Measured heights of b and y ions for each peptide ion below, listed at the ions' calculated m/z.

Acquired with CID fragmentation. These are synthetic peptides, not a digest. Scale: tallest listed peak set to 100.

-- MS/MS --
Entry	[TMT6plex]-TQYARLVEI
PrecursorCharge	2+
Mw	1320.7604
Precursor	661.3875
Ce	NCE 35
# mass	relative abundance %	Ion
331.218	5	b1
425.243	18	b5(2+)
459.276	10	b2
473.297	13	y4
481.785	10	b6(2+)
531.319	21	b7(2+)
595.840	100	b8(2+)
622.340	10	b3
629.398	8	y5
693.377	5	b4
700.435	5	y6
863.499	8	y7
991.557	10	y8
1061.630	3	b7

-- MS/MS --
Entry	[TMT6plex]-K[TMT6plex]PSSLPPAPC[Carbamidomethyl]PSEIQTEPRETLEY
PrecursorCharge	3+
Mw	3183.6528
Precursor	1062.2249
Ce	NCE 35
# mass	relative abundance %	Ion
429.776	4	b4(2+)
486.318	14	b5(2+)
534.845	11	b6(2+)
583.371	3	b7(2+)
587.428	15	b1
618.889	25	b8(2+)
667.416	2	b9(2+)
684.481	4	b2
747.431	10	b10(2+)
754.367	1	y12(2+)
771.513	3	b3
795.958	1	b11(2+)
810.399	6	y6
839.474	2	b12(2+)
846.410	10	y14(2+)
858.545	10	b4
903.995	7	b13(2+)
907.452	34	y7
926.425	2	y15(2+)
960.537	9	b14(2+)
971.629	73	b5
974.951	40	y16(2+)
1010.470	2	y17(2+)
1024.566	8	b15(2+)
1036.495	8	y8
1068.682	1	b6
1075.090	2	b16(2+)
1107.523	100	y19(2+)
1137.542	9	y9
1139.611	17	b17(2+)
1164.065	1	y20(2+)
1236.772	40	b8
1265.601	10	y10
1266.188	5	b19(2+)
1299.623	4	y23(2+)
1378.685	7	y11
1381.233	2	b21(2+)
1437.775	4	b22(2+)
1493.855	4	b10
1507.728	2	y12
1594.760	1	y13
1691.812	15	y14
1851.843	1	y15
1948.896	12	y16

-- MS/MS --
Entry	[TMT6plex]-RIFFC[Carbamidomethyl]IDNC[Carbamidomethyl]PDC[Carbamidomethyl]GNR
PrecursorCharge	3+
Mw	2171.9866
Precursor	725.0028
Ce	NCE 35
# mass	relative abundance %	Ion
346.183	2	y3
359.650	2	y6(2+)
386.271	2	b1
397.250	3	b4(2+)
477.265	22	b5(2+)
499.355	2	b2
506.214	45	y4
533.807	7	b6(2+)
554.201	1	y9(2+)
591.321	100	b7(2+)
610.743	5	y10(2+)
621.241	4	y5
646.424	4	b3
648.342	15	b8(2+)
690.758	5	y11(2+)
718.294	22	y6
728.357	4	b9(2+)
764.292	1	y12(2+)
776.884	5	b10(2+)
793.492	2	b4
834.397	58	b11(2+)
878.324	7	y7
953.523	5	b5
992.367	31	y8
999.945	10	b14(2+)
1066.607	2	b6
1107.394	9	y9
1181.634	5	b7
1220.478	3	y10
1295.677	3	b8

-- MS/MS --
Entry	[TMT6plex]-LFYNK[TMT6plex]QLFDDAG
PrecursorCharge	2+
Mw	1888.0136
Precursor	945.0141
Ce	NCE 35
# mass	relative abundance %	Ion
343.254	3	b1
490.323	4	b2
626.876	13	b6(2+)
653.386	2	b3
683.418	10	b7(2+)
756.953	12	b8(2+)
765.341	5	y7
767.429	2	b4
773.891	3	y11(2+)
814.466	62	b9(2+)
871.980	100	b10(2+)
907.498	22	b11(2+)
1122.599	2	y8
1124.687	2	b5
1236.642	1	y9
1252.745	1	b6
1399.706	4	y10
1546.774	3	y11

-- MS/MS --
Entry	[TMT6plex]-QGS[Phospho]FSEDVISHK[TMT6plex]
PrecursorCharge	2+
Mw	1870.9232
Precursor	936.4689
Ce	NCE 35
# mass	relative abundance %	Ion
358.229	23	b1
376.276	78	y1
415.250	10	b2
464.277	1	y6(2+)
513.335	27	y2
572.314	4	y8(2+)
582.249	12	b3
600.367	60	y3
645.848	2	y9(2+)
713.451	32	y4
729.317	9	b4
748.835	100	b11(2+)
757.858	6	y11(2+)
812.519	95	y5
816.349	11	b5
927.546	48	y6
945.392	4	b6
1056.589	12	y7
1060.419	40	b7
1143.621	32	y8
1159.487	16	b8
1272.571	28	b9
1290.689	63	y9
1359.603	11	b10
1457.688	5	y10
1496.662	14	b11
1514.709	12	y11

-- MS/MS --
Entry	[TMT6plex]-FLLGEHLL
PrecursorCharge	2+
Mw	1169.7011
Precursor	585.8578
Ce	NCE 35
# mass	relative abundance %	Ion
245.186	2	y2
382.245	1	y3
463.768	100	b6(2+)
490.323	2	b2
511.287	4	y4
520.311	63	b7(2+)
568.309	3	y5
603.407	4	b3
660.428	3	b4
789.471	36	b5
926.530	9	b6

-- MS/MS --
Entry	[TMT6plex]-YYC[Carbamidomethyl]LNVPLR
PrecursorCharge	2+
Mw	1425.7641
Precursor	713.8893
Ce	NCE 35
# mass	relative abundance %	Ion
288.203	1	y2
385.256	24	y3
393.234	39	b1
484.324	12	y4
556.297	24	b2
598.367	16	y5
716.328	11	b3
829.412	20	b4
871.482	36	y7
943.455	79	b5
1034.545	75	y8
1042.523	100	b6
1139.576	3	b7
1252.660	20	b8

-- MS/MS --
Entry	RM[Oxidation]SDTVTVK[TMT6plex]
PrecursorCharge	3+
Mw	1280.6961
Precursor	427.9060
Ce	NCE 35
# mass	relative abundance %	Ion
238.176	17	y2(2+)
253.605	1	b4(2+)
288.700	74	y3(2+)
304.144	2	b2
338.234	5	y4(2+)
353.663	29	b6(2+)
376.276	100	y1
388.758	1	y5(2+)
404.187	57	b7(2+)
446.271	3	y6(2+)
453.721	47	b8(2+)
475.344	33	y2
489.787	1	y7(2+)
576.392	33	y3
607.250	8	b5
706.319	35	b6
807.367	7	b7

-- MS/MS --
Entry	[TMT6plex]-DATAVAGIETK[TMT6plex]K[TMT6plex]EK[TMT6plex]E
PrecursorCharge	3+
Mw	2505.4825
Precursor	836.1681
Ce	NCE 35
# mass	relative abundance %	Ion
345.197	42	b1
416.234	17	b2
505.318	29	y2
517.282	17	b3
588.319	38	b4
634.361	17	y3
674.942	33	y5(2+)
687.387	46	b5
725.466	96	y6(2+)
758.425	46	b6
789.987	38	y7(2+)
815.446	100	b7
846.529	12	y8(2+)
875.040	33	y9(2+)
910.558	63	y10(2+)
928.530	17	b8
937.072	25	b12(2+)
960.093	42	y11(2+)
991.619	21	y4
995.611	54	y12(2+)
1001.593	67	b13(2+)
1046.135	33	y13(2+)
1057.573	21	b9
1081.654	96	y14(2+)
1158.620	12	b10
1180.222	4	b14(2+)
1449.924	4	y6
1515.878	12	b11